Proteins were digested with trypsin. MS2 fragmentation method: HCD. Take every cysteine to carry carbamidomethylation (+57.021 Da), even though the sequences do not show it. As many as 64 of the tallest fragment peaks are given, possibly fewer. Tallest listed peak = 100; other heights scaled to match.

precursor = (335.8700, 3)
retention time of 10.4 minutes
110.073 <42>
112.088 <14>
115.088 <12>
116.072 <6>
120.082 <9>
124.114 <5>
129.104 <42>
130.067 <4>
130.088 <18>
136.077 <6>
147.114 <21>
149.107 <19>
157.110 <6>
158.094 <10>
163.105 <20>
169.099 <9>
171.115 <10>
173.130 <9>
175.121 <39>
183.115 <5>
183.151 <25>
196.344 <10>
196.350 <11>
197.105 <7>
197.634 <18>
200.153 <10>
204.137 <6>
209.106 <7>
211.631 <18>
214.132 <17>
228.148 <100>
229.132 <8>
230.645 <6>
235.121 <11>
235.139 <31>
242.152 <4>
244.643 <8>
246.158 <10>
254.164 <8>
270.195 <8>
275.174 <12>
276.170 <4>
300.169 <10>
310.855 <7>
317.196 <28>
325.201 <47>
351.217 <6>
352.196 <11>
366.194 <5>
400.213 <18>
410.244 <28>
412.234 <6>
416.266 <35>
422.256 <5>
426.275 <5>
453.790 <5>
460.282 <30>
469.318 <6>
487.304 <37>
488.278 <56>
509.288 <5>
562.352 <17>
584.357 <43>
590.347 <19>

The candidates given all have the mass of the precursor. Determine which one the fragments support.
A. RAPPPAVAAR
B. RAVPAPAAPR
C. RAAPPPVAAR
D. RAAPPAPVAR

Answer A: RAPPPAVAAR. Matches among the b and y ions: 12 for A, 2 for B, 6 for C and 3 for D.

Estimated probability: 99%
Peaks accounted for:
| m/z | ion |
|---|---|
| 175.12 | y1 +R |
| 246.16 | y2 +A |
| 317.20 | y3 +A |
| 416.27 | y4 +V |
| 487.30 | y5 +A |
| 584.36 | y6 +P |
| 228.15 | b2 +RA |
| 325.20 | b3 +P |
| 163.11 | b3^2 |
| 422.26 | b4 +P |
| 211.63 | b4^2 |
| 590.35 | b6 +PA |
| 157.11 | y1-18 |
| 158.09 | y1-17 |
| 229.13 | y2-17 |
| 300.17 | y3-17 |
| 200.15 | a2 |
| 562.35 | a6 |
| 169.10 | int. AP |
| 171.12 | int. AV |
| 242.15 | int. AVA |
| 410.24 | int. PAVAA |
| 112.09 | imm(R-17) |